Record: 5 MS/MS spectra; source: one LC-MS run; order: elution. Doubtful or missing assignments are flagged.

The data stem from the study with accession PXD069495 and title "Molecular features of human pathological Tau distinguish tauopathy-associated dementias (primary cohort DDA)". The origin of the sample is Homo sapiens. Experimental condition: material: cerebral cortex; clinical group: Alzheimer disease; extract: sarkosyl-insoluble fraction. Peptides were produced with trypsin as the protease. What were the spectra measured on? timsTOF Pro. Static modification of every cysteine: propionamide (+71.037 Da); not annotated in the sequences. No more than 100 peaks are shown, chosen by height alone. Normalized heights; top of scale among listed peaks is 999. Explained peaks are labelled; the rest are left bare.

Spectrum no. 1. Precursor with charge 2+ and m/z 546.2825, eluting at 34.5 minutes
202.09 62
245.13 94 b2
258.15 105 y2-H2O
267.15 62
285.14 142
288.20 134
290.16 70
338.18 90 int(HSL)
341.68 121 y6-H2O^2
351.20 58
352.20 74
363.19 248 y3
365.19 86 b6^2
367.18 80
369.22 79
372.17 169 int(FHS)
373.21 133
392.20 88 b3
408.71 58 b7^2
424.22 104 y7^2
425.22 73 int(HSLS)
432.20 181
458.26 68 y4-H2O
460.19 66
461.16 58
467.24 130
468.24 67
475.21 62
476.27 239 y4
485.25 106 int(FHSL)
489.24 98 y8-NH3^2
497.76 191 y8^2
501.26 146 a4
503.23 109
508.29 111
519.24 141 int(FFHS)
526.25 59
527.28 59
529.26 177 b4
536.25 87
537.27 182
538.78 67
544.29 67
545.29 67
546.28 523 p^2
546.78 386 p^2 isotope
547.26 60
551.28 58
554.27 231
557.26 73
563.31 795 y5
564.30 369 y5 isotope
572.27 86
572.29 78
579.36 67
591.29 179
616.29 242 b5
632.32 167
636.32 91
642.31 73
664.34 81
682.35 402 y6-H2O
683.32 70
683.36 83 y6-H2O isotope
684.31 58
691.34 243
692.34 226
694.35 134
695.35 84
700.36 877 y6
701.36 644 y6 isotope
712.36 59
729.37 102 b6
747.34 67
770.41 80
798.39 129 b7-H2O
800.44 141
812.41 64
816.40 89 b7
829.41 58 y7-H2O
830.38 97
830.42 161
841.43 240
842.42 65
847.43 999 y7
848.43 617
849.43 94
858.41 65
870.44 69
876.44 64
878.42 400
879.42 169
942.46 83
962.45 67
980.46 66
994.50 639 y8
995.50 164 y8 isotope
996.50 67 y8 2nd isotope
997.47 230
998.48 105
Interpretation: PFFHSLSEK (prob. 0.99)
Elemental formula: C52H74N12O14

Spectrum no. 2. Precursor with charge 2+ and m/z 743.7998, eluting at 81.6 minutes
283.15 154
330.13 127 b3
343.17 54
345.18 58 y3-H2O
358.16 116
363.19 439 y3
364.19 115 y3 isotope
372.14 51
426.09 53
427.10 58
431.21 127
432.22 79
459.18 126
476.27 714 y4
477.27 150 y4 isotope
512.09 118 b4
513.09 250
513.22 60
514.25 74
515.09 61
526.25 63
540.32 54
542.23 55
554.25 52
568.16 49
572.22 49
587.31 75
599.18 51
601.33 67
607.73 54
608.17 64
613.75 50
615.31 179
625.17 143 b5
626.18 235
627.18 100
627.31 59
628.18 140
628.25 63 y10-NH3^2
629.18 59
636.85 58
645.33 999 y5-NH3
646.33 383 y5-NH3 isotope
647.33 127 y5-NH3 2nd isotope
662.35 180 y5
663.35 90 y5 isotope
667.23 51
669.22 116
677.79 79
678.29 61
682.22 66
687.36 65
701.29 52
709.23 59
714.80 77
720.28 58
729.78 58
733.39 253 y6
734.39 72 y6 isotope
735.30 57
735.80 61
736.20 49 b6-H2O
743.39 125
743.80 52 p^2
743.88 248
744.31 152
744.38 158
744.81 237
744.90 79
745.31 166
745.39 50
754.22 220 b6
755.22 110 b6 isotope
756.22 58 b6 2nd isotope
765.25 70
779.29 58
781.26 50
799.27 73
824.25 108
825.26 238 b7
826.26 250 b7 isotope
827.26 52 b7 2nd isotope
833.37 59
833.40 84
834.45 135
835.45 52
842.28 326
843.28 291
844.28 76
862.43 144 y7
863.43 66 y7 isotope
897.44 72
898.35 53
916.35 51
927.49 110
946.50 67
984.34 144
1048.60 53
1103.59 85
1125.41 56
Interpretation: DVDEIEAWISEK with an iron(III) ion in place of three protons (+52.911 Da) (unlocalised) (prob. 0.90)

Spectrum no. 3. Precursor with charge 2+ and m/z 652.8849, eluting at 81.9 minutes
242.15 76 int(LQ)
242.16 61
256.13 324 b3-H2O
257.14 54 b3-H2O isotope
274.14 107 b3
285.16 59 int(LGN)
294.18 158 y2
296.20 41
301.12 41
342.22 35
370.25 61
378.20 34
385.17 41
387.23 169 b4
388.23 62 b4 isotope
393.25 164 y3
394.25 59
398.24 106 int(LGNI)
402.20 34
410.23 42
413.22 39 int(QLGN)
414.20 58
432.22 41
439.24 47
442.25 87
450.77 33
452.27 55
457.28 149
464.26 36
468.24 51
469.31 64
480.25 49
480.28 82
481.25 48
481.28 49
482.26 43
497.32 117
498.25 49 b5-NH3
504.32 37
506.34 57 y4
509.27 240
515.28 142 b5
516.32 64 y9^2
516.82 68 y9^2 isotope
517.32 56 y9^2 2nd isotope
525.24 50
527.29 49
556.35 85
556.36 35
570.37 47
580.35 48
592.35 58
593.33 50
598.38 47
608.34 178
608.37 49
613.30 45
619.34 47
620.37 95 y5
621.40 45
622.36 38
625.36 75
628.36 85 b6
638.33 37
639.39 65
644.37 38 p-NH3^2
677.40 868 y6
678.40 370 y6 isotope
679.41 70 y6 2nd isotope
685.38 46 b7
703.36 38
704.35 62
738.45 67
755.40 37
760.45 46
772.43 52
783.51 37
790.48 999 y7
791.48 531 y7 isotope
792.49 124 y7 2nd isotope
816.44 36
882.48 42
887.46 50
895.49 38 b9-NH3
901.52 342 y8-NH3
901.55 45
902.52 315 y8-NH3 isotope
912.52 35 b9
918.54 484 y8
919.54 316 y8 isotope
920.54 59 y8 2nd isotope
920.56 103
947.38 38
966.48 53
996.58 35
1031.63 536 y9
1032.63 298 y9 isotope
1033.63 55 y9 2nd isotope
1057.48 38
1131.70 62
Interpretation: SSVLQLGNIVFK (prob. 0.99)
Elemental formula: C60H101N15O17

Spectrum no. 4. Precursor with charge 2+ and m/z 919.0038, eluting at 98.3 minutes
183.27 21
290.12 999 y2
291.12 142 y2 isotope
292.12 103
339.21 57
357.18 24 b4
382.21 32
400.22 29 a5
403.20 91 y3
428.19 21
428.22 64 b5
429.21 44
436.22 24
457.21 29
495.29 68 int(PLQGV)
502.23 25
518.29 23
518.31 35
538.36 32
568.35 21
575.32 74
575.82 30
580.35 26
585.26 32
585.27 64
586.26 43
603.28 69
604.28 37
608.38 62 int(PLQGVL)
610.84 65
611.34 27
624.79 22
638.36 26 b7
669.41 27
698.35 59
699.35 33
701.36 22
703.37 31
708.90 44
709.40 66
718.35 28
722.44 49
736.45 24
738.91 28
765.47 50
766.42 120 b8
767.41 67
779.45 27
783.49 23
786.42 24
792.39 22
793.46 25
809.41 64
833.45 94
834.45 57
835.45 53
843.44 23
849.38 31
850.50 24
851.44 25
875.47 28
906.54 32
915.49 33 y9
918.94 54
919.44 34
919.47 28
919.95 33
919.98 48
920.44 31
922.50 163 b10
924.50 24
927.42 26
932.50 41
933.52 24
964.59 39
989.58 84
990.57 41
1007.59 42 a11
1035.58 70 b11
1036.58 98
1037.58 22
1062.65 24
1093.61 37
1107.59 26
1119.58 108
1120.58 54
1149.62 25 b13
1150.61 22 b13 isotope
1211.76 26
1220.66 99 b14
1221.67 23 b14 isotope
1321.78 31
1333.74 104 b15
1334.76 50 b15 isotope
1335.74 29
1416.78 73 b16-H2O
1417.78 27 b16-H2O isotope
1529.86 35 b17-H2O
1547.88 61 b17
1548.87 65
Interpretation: IAGDAPLQGVLGGALTIPC (prob. 0.99)
Elemental formula: C81H137N21O25S

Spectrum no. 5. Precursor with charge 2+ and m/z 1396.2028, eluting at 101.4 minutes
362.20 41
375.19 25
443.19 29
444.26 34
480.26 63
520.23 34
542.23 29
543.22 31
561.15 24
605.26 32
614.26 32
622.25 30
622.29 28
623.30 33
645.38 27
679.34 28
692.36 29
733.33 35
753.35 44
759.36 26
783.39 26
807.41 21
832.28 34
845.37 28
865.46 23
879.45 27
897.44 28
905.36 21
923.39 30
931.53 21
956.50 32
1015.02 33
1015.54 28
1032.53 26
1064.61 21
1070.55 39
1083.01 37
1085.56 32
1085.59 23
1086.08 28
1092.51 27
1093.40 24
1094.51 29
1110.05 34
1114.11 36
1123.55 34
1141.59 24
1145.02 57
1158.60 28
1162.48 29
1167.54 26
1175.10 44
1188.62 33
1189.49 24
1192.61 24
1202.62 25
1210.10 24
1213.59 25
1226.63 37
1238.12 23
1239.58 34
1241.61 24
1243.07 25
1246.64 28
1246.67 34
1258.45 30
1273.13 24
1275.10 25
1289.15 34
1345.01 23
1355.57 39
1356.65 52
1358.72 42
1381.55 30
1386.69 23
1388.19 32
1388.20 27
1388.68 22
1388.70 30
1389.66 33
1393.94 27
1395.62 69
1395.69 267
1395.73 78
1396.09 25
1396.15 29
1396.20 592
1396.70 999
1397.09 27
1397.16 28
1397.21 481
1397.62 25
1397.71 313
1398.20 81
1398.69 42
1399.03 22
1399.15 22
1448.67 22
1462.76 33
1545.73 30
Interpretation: no confident match